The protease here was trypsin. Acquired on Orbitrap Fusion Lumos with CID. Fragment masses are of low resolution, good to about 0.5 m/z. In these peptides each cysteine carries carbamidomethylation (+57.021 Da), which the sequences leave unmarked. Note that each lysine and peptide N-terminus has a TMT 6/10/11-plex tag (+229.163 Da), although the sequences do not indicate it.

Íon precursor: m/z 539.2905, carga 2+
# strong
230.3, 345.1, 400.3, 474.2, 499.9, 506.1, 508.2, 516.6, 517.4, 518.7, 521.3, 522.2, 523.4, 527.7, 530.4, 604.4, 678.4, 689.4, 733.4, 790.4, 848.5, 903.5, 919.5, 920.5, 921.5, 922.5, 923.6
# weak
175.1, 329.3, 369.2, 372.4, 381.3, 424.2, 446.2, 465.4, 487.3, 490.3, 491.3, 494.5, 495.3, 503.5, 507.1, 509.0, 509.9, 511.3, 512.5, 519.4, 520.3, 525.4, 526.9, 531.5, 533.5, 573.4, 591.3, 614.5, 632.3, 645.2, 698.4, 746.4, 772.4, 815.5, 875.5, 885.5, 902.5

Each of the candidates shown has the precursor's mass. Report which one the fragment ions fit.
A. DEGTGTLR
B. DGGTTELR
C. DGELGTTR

DEGTGTLR, option A. Compare the matched b and y ions: 11 for A, 6 for B and 5 for C.

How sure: 99%
Peak annotations: 175.1 -> y1, 345.1 -> b1, 446.2 -> a2 or y4, 474.2 -> b2, 530.4 -> parent-H2O²⁺, 604.4 -> y6, 614.5 -> b4-H2O, 632.3 -> b4, 689.4 -> b5, 733.4 -> y7, 772.4 -> b6-H2O, 790.4 -> b6, 875.5 -> a7, 885.5 -> b7-H2O, 903.5 -> b7